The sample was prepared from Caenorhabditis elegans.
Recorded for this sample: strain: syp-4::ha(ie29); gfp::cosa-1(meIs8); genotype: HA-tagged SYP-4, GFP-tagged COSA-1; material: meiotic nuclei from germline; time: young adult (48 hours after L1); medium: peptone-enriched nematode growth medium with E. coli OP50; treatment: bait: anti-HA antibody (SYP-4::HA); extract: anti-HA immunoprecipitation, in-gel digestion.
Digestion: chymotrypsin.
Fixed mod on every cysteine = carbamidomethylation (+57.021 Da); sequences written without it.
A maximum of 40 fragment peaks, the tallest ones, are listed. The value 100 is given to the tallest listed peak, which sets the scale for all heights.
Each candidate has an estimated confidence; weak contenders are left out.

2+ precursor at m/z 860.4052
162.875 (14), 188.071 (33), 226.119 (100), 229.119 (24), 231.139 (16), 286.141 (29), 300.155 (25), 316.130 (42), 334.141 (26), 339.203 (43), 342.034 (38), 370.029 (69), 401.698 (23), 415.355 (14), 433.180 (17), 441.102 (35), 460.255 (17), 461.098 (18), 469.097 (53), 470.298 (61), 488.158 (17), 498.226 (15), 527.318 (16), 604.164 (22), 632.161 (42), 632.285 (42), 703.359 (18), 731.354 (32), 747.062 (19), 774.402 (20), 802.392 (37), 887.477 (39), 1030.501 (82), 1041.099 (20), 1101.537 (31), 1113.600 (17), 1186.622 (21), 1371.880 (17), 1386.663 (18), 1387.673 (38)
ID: RMSQEVAIDALGDEW 0.90
Error: +1.4 ppm | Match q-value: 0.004 | Measured neutral mass: 1718.796 Da | Peptide ends: one end was not made by the enzyme
Annotated peaks: internal LGD at 286.141, internal EVA at 300.155, y2-H2O at 316.130, y2 at 334.141, b7 2+ at 401.698, b5 at 632.285, a6 at 703.359, b6 at 731.354, b7 at 802.392, b9 at 1030.501, b10 at 1101.537, b13 at 1386.663